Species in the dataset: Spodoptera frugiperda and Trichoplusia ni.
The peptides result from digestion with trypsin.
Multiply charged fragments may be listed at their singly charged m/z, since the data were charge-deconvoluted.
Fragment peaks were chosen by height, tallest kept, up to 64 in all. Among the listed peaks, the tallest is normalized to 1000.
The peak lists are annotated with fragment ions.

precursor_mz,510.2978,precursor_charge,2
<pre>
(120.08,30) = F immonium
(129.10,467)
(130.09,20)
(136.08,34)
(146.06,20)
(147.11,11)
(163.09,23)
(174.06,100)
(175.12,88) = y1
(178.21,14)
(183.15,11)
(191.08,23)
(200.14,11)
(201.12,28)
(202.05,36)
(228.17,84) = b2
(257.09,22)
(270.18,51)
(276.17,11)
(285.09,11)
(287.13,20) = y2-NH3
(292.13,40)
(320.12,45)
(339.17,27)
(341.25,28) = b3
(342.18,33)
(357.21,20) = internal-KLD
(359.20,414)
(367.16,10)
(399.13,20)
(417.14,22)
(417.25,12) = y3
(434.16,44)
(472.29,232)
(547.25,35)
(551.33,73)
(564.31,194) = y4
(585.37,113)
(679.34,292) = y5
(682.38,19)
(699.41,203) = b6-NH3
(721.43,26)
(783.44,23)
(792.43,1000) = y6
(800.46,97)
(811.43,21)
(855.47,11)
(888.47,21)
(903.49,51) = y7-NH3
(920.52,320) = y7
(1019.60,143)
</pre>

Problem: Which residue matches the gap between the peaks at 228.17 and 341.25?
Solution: That is a gap of 113.08, so it matches leucine or isoleucine (L/I) (residue mass 113.08).

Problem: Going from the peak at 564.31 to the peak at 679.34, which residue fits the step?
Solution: Spacing 115.03 -> aspartate (D), residue mass 115.03.

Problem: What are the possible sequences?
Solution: VKLDFIER
Probability: 99%

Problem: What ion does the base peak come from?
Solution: m/z 792.43 is y6: the last 6 residues (LDFIER), charge 1+.

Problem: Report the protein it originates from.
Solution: Asparagine synthetase [glutamine-hydrolyzing] (SFRICE_007934, A0A2H1V6T3, Spodoptera frugiperda), residues 203 to 210; number of other genes with the same peptide: 2.

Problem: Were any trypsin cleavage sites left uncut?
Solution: The number of missed sites is 1: after K2.

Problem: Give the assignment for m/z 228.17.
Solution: m/z 228.17 represents b2, namely the first 2 residues (VK), charge 1+.